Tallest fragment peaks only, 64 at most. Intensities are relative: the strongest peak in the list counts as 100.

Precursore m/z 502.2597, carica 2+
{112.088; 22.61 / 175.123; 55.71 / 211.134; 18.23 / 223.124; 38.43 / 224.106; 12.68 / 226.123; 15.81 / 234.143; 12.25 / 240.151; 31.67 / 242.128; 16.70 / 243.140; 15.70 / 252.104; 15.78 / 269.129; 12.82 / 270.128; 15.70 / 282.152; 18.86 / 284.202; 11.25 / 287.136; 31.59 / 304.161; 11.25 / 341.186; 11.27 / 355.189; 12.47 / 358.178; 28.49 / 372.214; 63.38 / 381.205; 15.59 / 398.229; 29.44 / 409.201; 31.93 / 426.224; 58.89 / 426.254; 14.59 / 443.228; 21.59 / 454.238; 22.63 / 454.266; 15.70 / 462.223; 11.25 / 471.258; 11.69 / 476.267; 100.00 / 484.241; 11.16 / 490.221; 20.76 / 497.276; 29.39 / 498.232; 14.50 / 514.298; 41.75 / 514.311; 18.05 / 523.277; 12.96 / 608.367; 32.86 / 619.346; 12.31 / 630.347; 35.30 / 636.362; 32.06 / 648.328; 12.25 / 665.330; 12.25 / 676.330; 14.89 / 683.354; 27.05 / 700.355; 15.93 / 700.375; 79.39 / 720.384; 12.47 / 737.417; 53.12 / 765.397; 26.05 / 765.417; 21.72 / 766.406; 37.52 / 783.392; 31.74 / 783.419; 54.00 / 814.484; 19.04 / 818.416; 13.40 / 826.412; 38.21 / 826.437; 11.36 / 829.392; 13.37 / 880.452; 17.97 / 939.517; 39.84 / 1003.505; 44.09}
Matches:
#1 RM(+15.99)WPLER	98%
Modified residues: oxidation on M2; Formula: C44H70N14O11S; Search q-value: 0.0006; Protein match: NADH dehydrogenase [ubiquinone] 1 beta subcomplex subunit 6 (Ndufb6, Q3UIU2); Organism: Mus musculus; Neutral mass: 1002.505 Da; Stretches of unproven order: R1-M2, P4-L5
Explained peaks:
Imm-R-17 112.088
y2-17 287.136
y2 304.161
b3-64 426.224
a3 462.223
b3 490.221
y4-17 497.276
y4 514.298
b4-64 523.277
b5-64 636.362
y5-17 683.354
b5 700.355
y5 700.375
b6-64 765.397
b6 829.392
prec 1003.505

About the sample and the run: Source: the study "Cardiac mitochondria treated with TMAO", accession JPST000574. This one is from Mus musculus. Experimental condition: run type: fraction series; material: cardiac mitochondria; extract: SDS-PAGE in-gel tryptic digest. Cleaved with trypsin. Mass spectrometer: TripleTOF 5600.